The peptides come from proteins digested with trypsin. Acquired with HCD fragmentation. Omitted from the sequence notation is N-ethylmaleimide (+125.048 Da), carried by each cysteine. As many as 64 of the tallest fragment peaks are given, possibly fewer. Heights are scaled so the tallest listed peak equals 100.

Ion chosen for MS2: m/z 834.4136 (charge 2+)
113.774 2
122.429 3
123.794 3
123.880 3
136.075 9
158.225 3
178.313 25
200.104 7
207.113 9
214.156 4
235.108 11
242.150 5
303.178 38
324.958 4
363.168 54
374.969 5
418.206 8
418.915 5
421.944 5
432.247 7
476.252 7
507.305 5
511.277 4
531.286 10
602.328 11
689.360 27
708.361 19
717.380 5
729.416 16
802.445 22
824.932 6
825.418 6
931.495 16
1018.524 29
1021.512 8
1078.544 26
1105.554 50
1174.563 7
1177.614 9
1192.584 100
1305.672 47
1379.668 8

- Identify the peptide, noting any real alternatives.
  YAQLSSSELSALDQR
Conf.: 99%

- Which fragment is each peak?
  - 136.075: immonium Y
- 200.104: internal AQ
- 207.113: a2
- 214.156: internal QL-CO
- 235.108: b2
- 242.150: internal QL
- 303.178: y2
- 363.168: b3
- 418.206: y3
- 476.252: b4
- 531.286: y4
- 602.328: y5
- 689.360: y6
- 708.361: y13-H2O 2+
- 802.445: y7
- 825.418: precursor-H2O 2+
- 931.495: y8
- 1018.524: y9
- 1105.554: y10
- 1174.563: y11-H2O
- 1192.584: y11
- 1305.672: y12

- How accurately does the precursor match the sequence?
  The error is -2.1 ppm relative to the theoretical m/z of 834.4154.

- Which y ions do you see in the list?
  y2, y3, y4, y5, y6, y7, y8, y9, y10, y11 and y12.

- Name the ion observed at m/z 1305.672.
  That peak, m/z 1305.672, is y12: the last 12 residues (LSSSELSALDQR), charge 1+.

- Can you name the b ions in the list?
  b2, b3 and b4.